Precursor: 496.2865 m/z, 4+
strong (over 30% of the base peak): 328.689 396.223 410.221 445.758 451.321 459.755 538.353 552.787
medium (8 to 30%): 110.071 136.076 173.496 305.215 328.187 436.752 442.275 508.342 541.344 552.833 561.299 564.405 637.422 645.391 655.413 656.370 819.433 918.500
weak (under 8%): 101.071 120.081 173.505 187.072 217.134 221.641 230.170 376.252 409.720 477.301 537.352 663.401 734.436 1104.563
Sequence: [TMTpro]-HVDYVADQIVSK[TMTpro]
Match confidence: 0.99
Modified residues: a TMTpro tag on the N-terminus and a TMTpro tag on K12; Precursor mass error: +2.0 ppm; Bond coverage: 9 of 11; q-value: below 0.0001; Taxon: Mus musculus; Order not shown by the fragments: A6-D7, Q8-I9
Peaks accounted for:
Q immonium: 101.071
H immonium: 110.071
Y immonium: 136.076
AD internal: 187.072
b1^2: 221.641
tag ion: 305.215
b3^2: 328.689
b4^2: 410.221
b1: 442.275
y1: 451.321
b5^2: 459.755
y2: 538.353
b2: 541.344
b7^2: 552.787
y3: 637.422
b3: 656.370
b4: 819.433
b5: 918.500
b7: 1104.563

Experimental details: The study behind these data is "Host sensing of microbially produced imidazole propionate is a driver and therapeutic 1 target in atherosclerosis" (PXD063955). organism=Mus musculus. The digestion used trypsin. Instrument: Orbitrap Fusion; fragmentation: HCD.